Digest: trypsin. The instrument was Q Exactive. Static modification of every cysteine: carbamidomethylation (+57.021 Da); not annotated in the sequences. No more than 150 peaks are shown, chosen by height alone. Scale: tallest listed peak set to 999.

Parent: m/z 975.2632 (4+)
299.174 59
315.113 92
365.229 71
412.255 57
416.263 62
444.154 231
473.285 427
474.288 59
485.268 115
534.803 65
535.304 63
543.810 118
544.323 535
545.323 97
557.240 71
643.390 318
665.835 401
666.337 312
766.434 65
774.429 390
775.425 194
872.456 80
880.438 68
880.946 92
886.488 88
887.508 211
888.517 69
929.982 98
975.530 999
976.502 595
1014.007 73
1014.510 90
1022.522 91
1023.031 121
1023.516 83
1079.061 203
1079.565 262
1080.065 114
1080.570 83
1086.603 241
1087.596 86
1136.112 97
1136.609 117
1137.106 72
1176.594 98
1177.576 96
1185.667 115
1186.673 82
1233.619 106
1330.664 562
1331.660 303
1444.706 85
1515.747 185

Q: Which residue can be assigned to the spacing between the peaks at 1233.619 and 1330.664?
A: The gap equals 97.045 and corresponds to proline (P), which has a residue mass of 97.053.

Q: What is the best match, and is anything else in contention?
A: {"ALIHHSNITVVTNNMNVANILLANPGCEIMVAGGALR": "near certain, 99%"}

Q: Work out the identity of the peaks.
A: y4 (416.263); y5 (473.285); y6 (544.323); y7 (643.390); y8 (774.429); y9 (887.508); y11 (1176.594); y12 (1233.619); y13 (1330.664); y13 2+ (665.835); y14 (1444.706); y15 (1515.747); b8 (886.488); b10 (1086.603); b10 2+ (543.810); b11 (1185.667); b16 2+ (880.438); b17 2+ (929.982); b19 2+ (1022.522); b20 2+ (1079.061); b9-H2O 2+ (485.268); b10-H2O 2+ (534.803); b19-NH3 2+ (1014.007); int ANI (299.174); int PGC (315.113); int ANIL (412.255); int PGCE (444.154); int PGCEI (557.240); y5 iso1 (474.288); b10-H2O 2+ iso1 (535.304); y6 iso1 (545.323); y13 2+ iso1 (666.337); b16 2+ iso1 (880.946); y9 iso1 (888.517); b19-NH3 2+ iso1 (1014.510); b19 2+ iso1 (1023.031); b20 2+ iso1 (1079.565); b20 2+ iso2 (1080.065); b20 2+ iso3 (1080.570); b11 iso1 (1186.673); y13 iso1 (1331.660)

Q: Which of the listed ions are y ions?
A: y4, y5, y6, y7, y8, y9, y11, y12, y13, y14 and y15.